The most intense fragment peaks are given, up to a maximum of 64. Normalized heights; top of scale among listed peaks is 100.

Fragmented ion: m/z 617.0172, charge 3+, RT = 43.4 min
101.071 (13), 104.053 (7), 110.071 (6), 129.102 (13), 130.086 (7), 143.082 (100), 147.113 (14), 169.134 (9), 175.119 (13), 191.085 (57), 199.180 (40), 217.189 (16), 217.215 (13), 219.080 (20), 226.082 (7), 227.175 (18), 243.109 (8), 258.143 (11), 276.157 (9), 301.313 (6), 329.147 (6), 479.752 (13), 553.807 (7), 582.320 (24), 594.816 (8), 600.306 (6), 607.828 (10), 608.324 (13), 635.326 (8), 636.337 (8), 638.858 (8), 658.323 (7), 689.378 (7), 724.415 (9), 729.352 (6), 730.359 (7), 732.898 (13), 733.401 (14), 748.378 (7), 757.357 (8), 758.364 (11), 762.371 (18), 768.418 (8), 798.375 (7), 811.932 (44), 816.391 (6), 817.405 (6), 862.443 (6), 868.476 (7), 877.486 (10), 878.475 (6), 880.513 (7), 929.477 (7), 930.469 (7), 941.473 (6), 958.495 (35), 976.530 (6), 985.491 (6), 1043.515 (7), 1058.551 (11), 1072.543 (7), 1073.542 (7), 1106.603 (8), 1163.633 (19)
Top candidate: ILSASTIGPEGVHQRGVK
Match confidence: 0.99
Modified residues: none; Theoretical neutral mass: 1848.0217 Da; Precursor error: +4.3 ppm; Intensity explained: 34%; Protein: Isoform 7 of PALM2-AKAP2 fusion protein (Pakap, O54931-7); Residues: 151-168; Species: Mus musculus
Assigned peaks:
* 101.071 = imm Q
* 110.071 = imm H
* 129.102 = y1-H2O
* 130.086 = y1-NH3
* 147.113 = y1
* 199.180 = a2
* 227.175 = b2
* 553.807 = y10^2
* 582.320 = y11^2
* 638.858 = y12^2
* 689.378 = y13^2
* 724.415 = y6
* 732.898 = y14^2
* 733.401 = y14^2 M+1
* 768.418 = y15^2
* 811.932 = y16^2
* 868.476 = y17^2
* 880.513 = y8
* 1106.603 = y10
* 1163.633 = y11

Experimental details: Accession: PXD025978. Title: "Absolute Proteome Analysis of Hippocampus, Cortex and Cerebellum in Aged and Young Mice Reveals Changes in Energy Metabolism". Taxon: Mus musculus. Label-free total protein approach proteomics comparing young (1 month) and aged (22 month) mouse brains. Hippocampus, frontal cortex and cerebellum from five animals per age group were analysed to assess age-related changes in energy metabolism and neurotransmission proteins. Experimental condition: strain: C57BL/10J; extract: SDS lysate, MED FASP LysC and trypsin digest. The peptides come from proteins digested with trypsin. MS instrument: Q Exactive HF | fragmentation: HCD.